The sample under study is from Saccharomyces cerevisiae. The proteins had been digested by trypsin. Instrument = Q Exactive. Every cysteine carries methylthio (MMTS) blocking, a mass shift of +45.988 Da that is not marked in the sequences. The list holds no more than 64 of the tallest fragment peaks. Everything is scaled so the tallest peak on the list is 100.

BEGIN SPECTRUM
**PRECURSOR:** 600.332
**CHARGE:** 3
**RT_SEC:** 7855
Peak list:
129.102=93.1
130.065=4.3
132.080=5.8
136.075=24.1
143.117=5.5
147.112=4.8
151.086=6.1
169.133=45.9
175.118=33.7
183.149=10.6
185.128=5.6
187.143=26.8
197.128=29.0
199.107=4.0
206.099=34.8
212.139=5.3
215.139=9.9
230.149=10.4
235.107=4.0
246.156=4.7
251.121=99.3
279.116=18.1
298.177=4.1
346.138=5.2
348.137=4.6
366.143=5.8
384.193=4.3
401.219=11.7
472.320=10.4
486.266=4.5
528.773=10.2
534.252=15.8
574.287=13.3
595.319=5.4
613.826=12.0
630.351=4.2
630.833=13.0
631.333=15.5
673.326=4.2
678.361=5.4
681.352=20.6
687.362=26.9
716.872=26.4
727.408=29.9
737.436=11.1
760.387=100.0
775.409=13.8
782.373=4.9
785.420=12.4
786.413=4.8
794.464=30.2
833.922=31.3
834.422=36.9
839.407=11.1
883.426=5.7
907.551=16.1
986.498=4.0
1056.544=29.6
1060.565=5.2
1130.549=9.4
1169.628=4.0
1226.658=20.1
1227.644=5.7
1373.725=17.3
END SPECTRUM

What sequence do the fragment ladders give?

The precursor at m/z 600.332 with charge 3+ has a neutral mass of 1797.974 Da.

For the y series, read from the C-terminus and start from water plus a proton (19.018):
y1 175.118: +156.100 = R
y2 246.156: +71.038 = A
y4 472.320: +226.164 = a gap consistent with L/I + L/I
y6 737.436: +265.116 = tentatively H + Q, order unknown
y7 794.464: +57.028 = G
y8 907.551: +113.087 = L/I
y9 1056.544: +148.993 = C(+45.99)
y10 1169.628: +113.084 = L/I
y11 1226.658: +57.030 = G
y12 1373.725: +147.067 = F
From the last y ion to the intact peptide (MH+): 425.26 = an unread stretch

b series | from N-terminus | start H+ (1.007):
b2 230.149: +229.142 = tentatively K + T, order unknown
b 630.351: +400.202 = an unread stretch

Across the two ladders, b 230.149 to the complement of y 1373.725: 196.11 = tentatively P + V, order unknown

Combined: [gap 229.142][gap 196.11]FGLCLG[gap 265.116][gap 226.164]AR. These steps give only the mass of each gap. Mass does not tell L from I, so L stands for either.

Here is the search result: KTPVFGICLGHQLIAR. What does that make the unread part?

- KT: calculated 229.143, observed 229.142
- PV: calculated 196.121, observed 196.11
- HQ: calculated 265.117, observed 265.116
- LI: calculated 226.168, observed 226.164
The whole peptide comes to 1797.975 Da, against 1797.974 measured.

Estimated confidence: confident, 99%
Matched peaks:
ion	m/z
y1+	175.12
b2-H2O+	212.14
b2+	230.15
y2+	246.16
internal TPV	298.18
internal PVFG	401.22
y4+	472.32
y9++	528.77
y11++	613.83
b6+	630.35
y12++	687.36
y6+	737.44
y14++	785.42
y7+	794.46
y8+	907.55
y9+	1056.54
y10+	1169.63
y11+	1226.66
y12+	1373.73